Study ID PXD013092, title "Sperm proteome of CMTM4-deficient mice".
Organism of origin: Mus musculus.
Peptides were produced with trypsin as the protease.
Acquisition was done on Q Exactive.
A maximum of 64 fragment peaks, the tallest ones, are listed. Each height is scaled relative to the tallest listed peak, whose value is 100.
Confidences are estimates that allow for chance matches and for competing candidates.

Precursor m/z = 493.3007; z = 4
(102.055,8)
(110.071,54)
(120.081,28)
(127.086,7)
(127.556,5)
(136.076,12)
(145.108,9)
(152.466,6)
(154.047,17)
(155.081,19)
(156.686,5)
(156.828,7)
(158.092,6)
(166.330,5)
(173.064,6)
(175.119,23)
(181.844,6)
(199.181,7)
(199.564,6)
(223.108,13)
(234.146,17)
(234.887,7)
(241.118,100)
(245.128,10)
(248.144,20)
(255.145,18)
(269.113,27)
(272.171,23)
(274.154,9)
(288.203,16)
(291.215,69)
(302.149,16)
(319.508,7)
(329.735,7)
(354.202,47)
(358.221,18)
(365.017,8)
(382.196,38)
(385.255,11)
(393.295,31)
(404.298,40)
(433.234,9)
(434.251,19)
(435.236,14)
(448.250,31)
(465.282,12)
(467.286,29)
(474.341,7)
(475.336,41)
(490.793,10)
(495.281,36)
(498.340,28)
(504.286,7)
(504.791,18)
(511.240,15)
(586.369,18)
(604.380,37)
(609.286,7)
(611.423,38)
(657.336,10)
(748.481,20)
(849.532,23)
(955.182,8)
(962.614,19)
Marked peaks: 175.119 -> y(1); 272.171 -> y(2); 385.255 -> y(3); 498.340 -> y(4); 611.423 -> y(5); 748.481 -> y(6); 849.532 -> y(7); 962.614 -> y(8); 358.221 -> b(2); 495.281 -> b(3); 248.144 -> b(3) 2+; 448.250 -> b(7) 2+; 504.791 -> b(8) 2+; 158.092 -> y(1)-NH3; 255.145 -> y(2)-NH3; 467.286 -> a(3); 302.149 -> int(GPF); 465.282 -> int(LLTH); 110.071 -> imm(H); 120.081 -> imm(F); 145.108 -> intact tag
Possible identities: {"[iTRAQ4plex]-VNHVGPFLLTHLLLPR": "99%"}
Formula: C91[13C]3H152N25[15N]O20; Mass error: -0.5 ppm; Share of listed intensity explained: 39%; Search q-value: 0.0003; Protein match: Dehydrogenase/reductase SDR family member 13 (Dhrs13, Q5SS80); Taxon: Mus musculus; Precursor neutral mass: 1969.174 Da; Stretches of unproven order: V1-N2, V4-F7